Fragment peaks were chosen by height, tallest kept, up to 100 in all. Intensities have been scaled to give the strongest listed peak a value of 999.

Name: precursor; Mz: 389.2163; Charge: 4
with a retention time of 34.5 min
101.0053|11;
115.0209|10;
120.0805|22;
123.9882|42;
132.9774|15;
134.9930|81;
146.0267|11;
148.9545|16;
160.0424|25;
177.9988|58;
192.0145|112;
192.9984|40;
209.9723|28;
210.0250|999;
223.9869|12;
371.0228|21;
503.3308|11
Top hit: FVDPIQDHVLSKR - tentative
Neutral mass: 1552.836 Da
Marked peaks: imm(F) 120.08, y4 503.33

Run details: Material from Mus musculus was analysed. Sample conditions: material: keratinocytes; genotype: Cre-inducible TurboID-MAP3K1 transgenic. Protease: trypsin. The spectra come from Orbitrap Eclipse, and fragmentation was by HCD.